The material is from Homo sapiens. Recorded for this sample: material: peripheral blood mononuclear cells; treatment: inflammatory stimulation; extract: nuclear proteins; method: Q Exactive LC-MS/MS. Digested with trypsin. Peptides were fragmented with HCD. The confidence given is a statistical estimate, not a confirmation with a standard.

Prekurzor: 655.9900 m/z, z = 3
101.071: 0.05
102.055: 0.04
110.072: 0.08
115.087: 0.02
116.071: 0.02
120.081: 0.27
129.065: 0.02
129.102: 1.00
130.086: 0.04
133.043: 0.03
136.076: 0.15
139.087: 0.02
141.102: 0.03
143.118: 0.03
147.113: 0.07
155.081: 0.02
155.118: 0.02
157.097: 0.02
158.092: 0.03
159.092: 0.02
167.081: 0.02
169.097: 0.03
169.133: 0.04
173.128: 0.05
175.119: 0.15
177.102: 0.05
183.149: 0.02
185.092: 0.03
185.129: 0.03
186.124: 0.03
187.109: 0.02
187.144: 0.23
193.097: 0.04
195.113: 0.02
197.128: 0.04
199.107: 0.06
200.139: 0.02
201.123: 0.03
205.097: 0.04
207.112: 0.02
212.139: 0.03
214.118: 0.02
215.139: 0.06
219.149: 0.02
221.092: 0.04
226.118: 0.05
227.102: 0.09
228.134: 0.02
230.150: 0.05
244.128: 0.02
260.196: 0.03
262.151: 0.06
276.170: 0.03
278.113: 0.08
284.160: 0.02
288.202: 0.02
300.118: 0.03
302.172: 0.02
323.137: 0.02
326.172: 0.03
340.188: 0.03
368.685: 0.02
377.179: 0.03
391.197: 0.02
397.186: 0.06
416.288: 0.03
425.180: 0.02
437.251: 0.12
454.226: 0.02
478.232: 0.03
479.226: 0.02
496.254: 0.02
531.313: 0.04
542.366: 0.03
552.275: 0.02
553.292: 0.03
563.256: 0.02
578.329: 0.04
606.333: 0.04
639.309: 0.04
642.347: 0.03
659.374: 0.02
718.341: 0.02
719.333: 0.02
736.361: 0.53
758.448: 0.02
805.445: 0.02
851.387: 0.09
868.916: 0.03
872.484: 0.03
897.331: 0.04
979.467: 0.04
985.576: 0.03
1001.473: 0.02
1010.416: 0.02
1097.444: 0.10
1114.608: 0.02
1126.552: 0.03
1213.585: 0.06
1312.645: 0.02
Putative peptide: TKGYGFVSFKDPSDYVR
Confidence in the match: highly likely, 90%
Modified residues: none
Calculated monoisotopic mass: 1964.9632 Da
Error: -7.7 ppm
From protein: RNA-binding protein 42 (RBM42, Q9BTD8)
Species: Homo sapiens
Measured neutral mass: 1964.948 Da
Annotation: y1 = 175.12, y3 = 437.25, y4 = 552.28, y5 = 639.31, y6 = 736.36, y6++ = 368.69, y7 = 851.39, y9 = 1126.55, y10 = 1213.59, y11 = 1312.65, y15++ = 868.92, b2 = 230.15, y1-NH3 = 158.09, y6-NH3 = 719.33, b2-H2O = 212.14, int. GYG = 278.11, int. DPS = 300.12, int. FKD = 391.20, int. GYGF = 425.18, int. SFKD = 478.23, F immonium = 120.08, Y immonium = 136.08